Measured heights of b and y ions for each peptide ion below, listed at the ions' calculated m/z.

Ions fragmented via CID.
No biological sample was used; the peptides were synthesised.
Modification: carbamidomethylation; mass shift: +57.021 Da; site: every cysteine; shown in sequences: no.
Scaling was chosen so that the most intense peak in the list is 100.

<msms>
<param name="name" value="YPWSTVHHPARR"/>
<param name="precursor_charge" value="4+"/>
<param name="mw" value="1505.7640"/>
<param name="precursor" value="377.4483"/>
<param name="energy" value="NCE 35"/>
<mzs>448.574 336.828 416.223 530.792 387.218 354.197 258.481 487.276 436.208 436.752 318.688 250.159 261.123 499.310 623.831 175.119 444.891 402.257 325.186 331.220 447.203 635.282 504.738 212.794 291.504 636.369 734.351 534.235 553.264 588.783 872.496 166.114 871.410 167.108 111.078 672.358 773.428 973.544</mzs>
<intensities>100 78 31 12 12 9 8 8 8 8 8 7 6 6 5 5 4 3 2 2 2 2 2 1 1 1 1 1 1 1 1 1 1 1 1 1 1 1</intensities>
<label>"y11+++" "b8+++" "y10+++" "y9++" "y6++" "y9+++" "y6+++" "y8++" "b7++" "y7++" "y5++" "y4++" "b2" "y4" "y10++" "y1" "b11+++" "y3" "y8+++" "y2" "b3" "b5" "b8++" "y5+++" "y7+++" "y5" "b6" "b4" "b9++" "b10++" "y7" "y2++" "b7" "y4+++" "y2+++" "y11++" "y6" "y8"</label>
</msms>

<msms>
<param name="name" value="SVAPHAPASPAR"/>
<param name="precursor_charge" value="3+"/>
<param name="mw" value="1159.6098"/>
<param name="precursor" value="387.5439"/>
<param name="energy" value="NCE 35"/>
<mzs>187.108 452.243 299.669 487.762 598.331 258.145 366.195 343.209 335.188 563.294 282.150 430.241 537.296 492.257 409.711 501.278 246.156 246.632 251.143 215.624 172.108 669.368 175.119 458.238 355.198 818.416 731.383 806.427 660.346 123.582</mzs>
<intensities>100 54 30 17 15 15 12 10 10 9 8 5 4 4 4 3 3 3 3 3 3 2 2 2 1 1 1 1 1 1</intensities>
<label>"b2" "y9++" "y6++" "y10++" "y6" "b3" "b8++" "y3" "y7++" "b6" "b6++" "y4" "y11++" "b5" "b9++" "y5" "y2" "b5++" "y5++" "y4++" "y3++" "y7" "y1" "b10++" "b4" "b9" "b8" "y8" "b7" "y2++"</label>
</msms>

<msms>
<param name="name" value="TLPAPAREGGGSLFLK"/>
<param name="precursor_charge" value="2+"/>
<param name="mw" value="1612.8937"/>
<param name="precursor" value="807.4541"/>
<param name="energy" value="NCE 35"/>
<mzs>700.388 616.343 1231.679 1399.769 1354.711 1467.795 1207.643 407.265 778.446 547.783 677.859 607.381 734.401 756.930 1094.559 260.197 520.349 836.462 604.325 707.420 651.862 1302.716 907.488 721.424 383.229 950.505 664.403 1007.527 893.484 1063.589 1134.627 532.298 312.192 454.248 418.735 447.246 504.267 551.319 1512.853 480.282</mzs>
<intensities>100 10 8 7 6 5 4 3 3 2 2 2 2 2 1 1 1 1 1 1 1 1 1 1 1 1 1 1 1 1 1 1 1 1 1 1 1 1 1 1</intensities>
<label>"y14++" "y12++" "y12" "y14" "b14" "b15" "b13" "y3" "y8" "b12++" "b14++" "y5" "b15++" "y15++" "b12" "y2" "y4" "b8" "b13++" "b7" "y13++" "y13" "y9" "y7" "b4" "b10" "y6" "b11" "b9" "y10" "y11" "y10++" "b3" "y9++" "b8++" "b9++" "b11++" "b6" "y15" "b5"</label>
</msms>

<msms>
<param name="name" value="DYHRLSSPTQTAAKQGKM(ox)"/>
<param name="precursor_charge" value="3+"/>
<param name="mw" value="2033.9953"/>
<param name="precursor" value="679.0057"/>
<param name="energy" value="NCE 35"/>
<mzs>935.482 850.445 1079.551 859.406 749.397 607.323 842.924 685.342 772.374 588.806 593.286 279.098 529.257 643.810 871.434 714.847 878.960 572.258 1057.506 810.430 778.894 416.156 479.228 425.726 732.380 632.322 430.206 1185.565 351.170 978.504 489.755 375.202 240.118 679.328 294.148 339.684 386.690 1428.687 960.491 1176.604 1357.650 1286.612 678.360 304.165 286.632 956.458 1556.782 1263.636 208.582 1350.668</mzs>
<intensities>100 32 30 30 28 24 21 17 17 17 16 16 15 14 11 10 10 10 9 9 8 8 8 8 8 7 6 5 5 5 5 4 3 3 3 2 2 2 2 2 2 2 1 1 1 1 1 1 1 1</intensities>
<label>"b17++" "y8" "y10" "b7" "y7" "y5" "b15++" "b5" "b6" "y11++" "b10++" "b2" "b9++" "b11++" "b16++" "b13++" "y16++" "b4" "b9" "y15++" "b14++" "b3" "y4" "y8++" "y14++" "y12++" "b7++" "b10" "y3" "y9" "y9++" "y7++" "y4++" "b12++" "y2" "y6++" "b6++" "b13" "y17++" "y11" "b12" "b11" "y6" "y5++" "b4++" "b8" "b14" "y12" "b3++" "y13"</label>
</msms>

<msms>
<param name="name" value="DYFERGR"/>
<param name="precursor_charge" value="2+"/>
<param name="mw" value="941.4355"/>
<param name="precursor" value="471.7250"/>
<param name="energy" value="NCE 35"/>
<mzs>414.212 388.242 332.680 279.098 232.140 768.331 426.166 664.353 711.310 175.119 517.284 555.209 259.146 384.669 827.416</mzs>
<intensities>100 3 3 2 2 1 1 1 1 1 1 1 1 1 1</intensities>
<label>"y6++" "y3" "y5++" "b2" "y2" "b6" "b3" "y5" "b5" "y1" "y4" "b4" "y4++" "b6++" "y6"</label>
</msms>